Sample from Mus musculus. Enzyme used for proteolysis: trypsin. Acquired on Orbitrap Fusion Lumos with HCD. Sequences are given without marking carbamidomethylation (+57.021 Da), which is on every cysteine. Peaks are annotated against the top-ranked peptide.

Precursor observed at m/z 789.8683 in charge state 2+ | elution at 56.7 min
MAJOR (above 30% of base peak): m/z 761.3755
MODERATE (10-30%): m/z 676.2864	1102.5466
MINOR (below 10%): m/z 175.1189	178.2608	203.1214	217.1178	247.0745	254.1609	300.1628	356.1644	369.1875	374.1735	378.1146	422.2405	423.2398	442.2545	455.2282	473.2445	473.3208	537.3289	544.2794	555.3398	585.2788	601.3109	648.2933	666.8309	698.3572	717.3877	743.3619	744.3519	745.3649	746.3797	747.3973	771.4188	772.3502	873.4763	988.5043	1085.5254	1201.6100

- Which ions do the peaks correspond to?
  473.3208 [y4] | 717.3877 [y6] | 873.4763 [y8] | 988.5043 [y9] | 1102.5466 [y10] | 1201.6100 [y11] | 601.3109 [y11++] | 666.8309 [y12++] | 247.0745 [b2] | 378.1146 [b3] | 1085.5254 [y10-NH3]

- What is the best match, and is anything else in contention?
  MDMVNDGVEDLRGK 99%

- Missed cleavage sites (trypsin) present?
  Total missed: 1 (after R12).

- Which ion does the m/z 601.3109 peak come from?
  m/z 601.3109, ion y11++, the last 11 residues (VNDGVEDLRGK), charge 2+.